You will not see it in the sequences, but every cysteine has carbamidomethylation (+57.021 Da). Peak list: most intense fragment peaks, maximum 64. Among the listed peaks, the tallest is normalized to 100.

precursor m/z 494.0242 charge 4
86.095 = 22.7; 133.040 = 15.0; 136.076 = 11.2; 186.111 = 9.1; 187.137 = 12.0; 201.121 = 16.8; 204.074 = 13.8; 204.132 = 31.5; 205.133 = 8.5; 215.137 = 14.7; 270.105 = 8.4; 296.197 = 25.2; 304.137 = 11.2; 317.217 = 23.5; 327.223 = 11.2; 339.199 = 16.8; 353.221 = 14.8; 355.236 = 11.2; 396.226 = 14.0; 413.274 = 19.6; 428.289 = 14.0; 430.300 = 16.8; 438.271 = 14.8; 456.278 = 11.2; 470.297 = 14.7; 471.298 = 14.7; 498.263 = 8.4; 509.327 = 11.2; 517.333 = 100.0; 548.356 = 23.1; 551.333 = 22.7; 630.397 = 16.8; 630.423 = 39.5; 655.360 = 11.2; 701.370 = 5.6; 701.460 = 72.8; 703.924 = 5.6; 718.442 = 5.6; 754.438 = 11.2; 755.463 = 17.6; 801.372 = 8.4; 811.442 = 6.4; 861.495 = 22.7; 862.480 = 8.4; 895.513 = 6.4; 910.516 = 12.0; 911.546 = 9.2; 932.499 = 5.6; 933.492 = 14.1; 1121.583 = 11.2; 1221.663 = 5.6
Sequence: ITVVGVGQVGMACAISILGK (0.99)
Molecular formula: C86H153N23O25S2
Monoisotopic mass: 1972.0849 Da
Share of listed intensity explained: 50%
Bonds covered: 11 of 19
Identified fragments: 86.095 L/I immonium; 201.121 int TV; 204.132 y2; 215.137 b2; 296.197 b3-H2O; 317.217 y3; 413.274 b4; 430.300 y4; 470.297 b5; 517.333 y5; 630.423 y6; 701.460 y7; 754.438 b8; 861.495 y8

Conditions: The sample derives from Homo sapiens. Experimental condition: material: induced pluripotent stem cells; strain: 32R1-P32. Protease for the digest: trypsin. For these measurements the instrument was TripleTOF 5600.